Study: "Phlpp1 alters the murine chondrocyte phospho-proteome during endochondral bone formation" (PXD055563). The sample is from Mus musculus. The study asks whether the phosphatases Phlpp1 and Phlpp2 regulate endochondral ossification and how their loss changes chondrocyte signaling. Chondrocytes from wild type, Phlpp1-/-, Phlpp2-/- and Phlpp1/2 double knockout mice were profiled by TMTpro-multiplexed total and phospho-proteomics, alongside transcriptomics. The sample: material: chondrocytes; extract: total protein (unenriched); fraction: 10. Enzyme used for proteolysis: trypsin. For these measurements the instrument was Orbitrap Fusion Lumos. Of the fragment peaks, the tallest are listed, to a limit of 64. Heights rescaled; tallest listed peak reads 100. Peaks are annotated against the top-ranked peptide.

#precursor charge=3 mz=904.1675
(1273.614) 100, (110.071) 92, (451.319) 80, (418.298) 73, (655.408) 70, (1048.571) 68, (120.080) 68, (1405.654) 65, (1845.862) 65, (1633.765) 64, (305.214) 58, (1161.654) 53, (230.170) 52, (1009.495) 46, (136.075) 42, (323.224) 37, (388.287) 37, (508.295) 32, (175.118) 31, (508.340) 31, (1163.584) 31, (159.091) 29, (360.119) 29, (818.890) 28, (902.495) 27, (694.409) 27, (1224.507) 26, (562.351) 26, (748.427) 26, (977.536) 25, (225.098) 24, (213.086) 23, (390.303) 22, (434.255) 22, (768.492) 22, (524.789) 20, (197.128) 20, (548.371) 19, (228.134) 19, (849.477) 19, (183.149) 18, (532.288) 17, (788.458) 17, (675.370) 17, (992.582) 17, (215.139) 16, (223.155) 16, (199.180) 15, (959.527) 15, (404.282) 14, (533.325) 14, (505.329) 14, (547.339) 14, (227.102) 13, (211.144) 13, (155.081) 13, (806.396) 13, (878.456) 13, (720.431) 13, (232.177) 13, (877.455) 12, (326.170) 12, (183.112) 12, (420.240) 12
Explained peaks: 451.319 (y1) | 508.340 (y2) | 655.408 (y3) | 768.492 (y4) | 992.582 (y6) | 418.298 (b1) | 505.329 (b2) | 562.351 (b3) | 748.427 (b4) | 849.477 (b5) | 977.536 (b6) | 1048.571 (b7) | 1161.654 (b8) | 959.527 (b6-H2O) | 390.303 (a1) | 720.431 (a4) | 326.170 (internal LPD) | 360.119 (internal PDM(+15.99)) | 110.071 (immonium H) | 120.080 (immonium F) | 159.091 (immonium W) | 305.214 (whole tag)
Interpretation: (+304.21)-ISGWTQALPDM(+15.99)VVSHLFGK(+304.21)
Posterior probability: 99%
Could also be: none
Chemical formula: C112[13C]14H198N26[15N]4O33S; Precursor error: -0.1 ppm; Explained intensity: 43%; Bonds covered: 13 of 18; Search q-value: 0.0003; Protein match: Protein NDRG1 (Ndrg1, Q62433); Position in protein: 180-198; Measured neutral mass: 2709.481 Da; Order not fixed by the main ion series: P9-V13, S14-H15